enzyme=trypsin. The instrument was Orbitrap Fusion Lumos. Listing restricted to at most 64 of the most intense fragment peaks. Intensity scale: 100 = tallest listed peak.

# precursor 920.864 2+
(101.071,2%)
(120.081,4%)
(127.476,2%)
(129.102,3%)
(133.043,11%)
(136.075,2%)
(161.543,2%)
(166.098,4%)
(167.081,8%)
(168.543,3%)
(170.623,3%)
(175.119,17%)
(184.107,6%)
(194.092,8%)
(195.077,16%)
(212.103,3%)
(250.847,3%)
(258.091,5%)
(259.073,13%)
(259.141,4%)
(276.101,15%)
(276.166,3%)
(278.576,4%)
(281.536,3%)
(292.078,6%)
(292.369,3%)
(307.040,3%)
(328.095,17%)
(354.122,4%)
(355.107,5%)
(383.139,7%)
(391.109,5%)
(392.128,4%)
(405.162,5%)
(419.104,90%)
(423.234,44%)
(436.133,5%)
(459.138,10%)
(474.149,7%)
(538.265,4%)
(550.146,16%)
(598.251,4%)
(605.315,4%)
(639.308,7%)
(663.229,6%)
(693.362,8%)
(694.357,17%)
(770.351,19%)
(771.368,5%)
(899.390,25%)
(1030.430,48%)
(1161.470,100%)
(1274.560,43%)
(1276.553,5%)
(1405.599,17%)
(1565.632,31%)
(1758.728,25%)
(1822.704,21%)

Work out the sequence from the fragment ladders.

Precursor (2+) at m/z 920.864: neutral mass 1839.713 Da.

The y ladder begins at 19.018 (water plus a proton) and is read from the C-terminus:
y1 175.119: +156.101 = R
y2 276.166: +101.047 = T
y3 423.234: +147.068 = F
y4 538.265: +115.031 = D
y5 639.308: +101.043 = T
y6 770.351: +131.043 = M
y7 899.390: +129.039 = E
y8 1030.430: +131.040 = M
y9 1161.470: +131.040 = M
y10 1274.560: +113.090 = L/I
y11 1405.599: +131.039 = M
y12 1565.632: +160.033 = C(+57.02)
How far from the last y ion to MH+? 275.09 = a gap (could be M(+15.99) + Q, in either order)

Starting from a proton (1.007), the b series reads from the N-terminus:
b2 276.101: +275.094 = a gap (could be M(+15.99) + Q, in either order)
b3 436.133: +160.032 = C(+57.02)

The steps fix (275.094 Da)C[+57.0215]MLMMEMTDFTR, where a mass stands for residues that they leave open. Any L could be I.

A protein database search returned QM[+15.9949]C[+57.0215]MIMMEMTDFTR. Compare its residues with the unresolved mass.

QM[+15.9949] accounts for the 275.094 gap (calc. 275.094).
Its calculated mass is 1839.716 Da, and the precursor gives 1839.713.

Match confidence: high
Peaks accounted for: 175.119 is y1; 276.166 is y2; 423.234 is y3; 538.265 is y4; 639.308 is y5; 770.351 is y6; 899.390 is y7; 1030.430 is y8; 1161.470 is y9; 1274.560 is y10; 1405.599 is y11; 1565.632 is y12; 276.101 is b2; 436.133 is b3; 259.141 is y2-NH3; 212.103 is b2-CH4SO; 258.091 is b2-H2O; 259.073 is b2-NH3; 419.104 is b3-NH3; 550.146 is b4-NH3; 663.229 is b5-NH3; 101.071 is a1; 292.078 is C[+57.0215]M internal; 392.128 is MME internal; 405.162 is C[+57.0215]MI internal; 120.081 is imm. F; 133.043 is imm. C(cam)